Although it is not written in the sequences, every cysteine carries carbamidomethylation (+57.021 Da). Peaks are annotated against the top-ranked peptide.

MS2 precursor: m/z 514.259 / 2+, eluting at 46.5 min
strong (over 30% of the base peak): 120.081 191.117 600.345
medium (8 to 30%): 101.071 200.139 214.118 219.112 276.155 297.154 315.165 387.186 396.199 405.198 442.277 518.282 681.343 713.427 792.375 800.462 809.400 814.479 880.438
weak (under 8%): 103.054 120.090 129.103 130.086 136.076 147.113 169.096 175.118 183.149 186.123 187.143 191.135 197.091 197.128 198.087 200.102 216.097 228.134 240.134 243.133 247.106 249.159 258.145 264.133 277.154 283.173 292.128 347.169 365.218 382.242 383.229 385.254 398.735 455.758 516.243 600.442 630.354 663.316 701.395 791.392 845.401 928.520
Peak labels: 147.113 (y1+ +K); 276.155 (y2+ +E); 405.198 (y3+ +E); 518.282 (y4+ +L); 681.343 (y5+ +Y); 809.400 (y6+ +Q); 880.438 (y7+ +A); 219.112 (b2+ +FA); 347.169 (b3+ +Q); 129.103 (y1-H2O+); 130.086 (y1-NH3+); 258.145 (y2-H2O+); 387.186 (y3-H2O+); 791.392 (y6-H2O+); 792.375 (y6-NH3+); 396.199 (y6-H2O++); 191.117 (a2+); 200.102 (internal AQ); 243.133 (internal LE); 249.159 (internal YL-CO); 264.133 (internal QY-CO); 277.154 (internal YL); 292.128 (internal QY); 101.071 (imm Q); 120.081 (imm F); 136.076 (imm Y)
Candidate sequences:
- FAQYLEEK (near certain)
Formula: C48H70N10O15; Theoretical neutral mass: 1026.5022 Da; Intensity explained: 59%; Backbone bonds with an ion: 7 of 7; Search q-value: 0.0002; From protein: Alpha-1,4 glucan phosphorylase (AXG93_1335s1250, A0A176W7D3); Organism: Marchantia polymorpha

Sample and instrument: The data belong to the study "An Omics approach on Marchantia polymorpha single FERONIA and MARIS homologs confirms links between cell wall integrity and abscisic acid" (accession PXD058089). The sample material stems from Marchantia polymorpha. Sample conditions: run type: fraction series; material: thallus with rhizoids; pooled conditions: Tak-1, Tak-2, Mpfer-1, Mpmri-1; extract: strong cation exchange fractionation; fraction: SCX fraction 6. The proteins underwent trypsin digestion. The instrument was Q Exactive Plus, and the fragmentation method was HCD.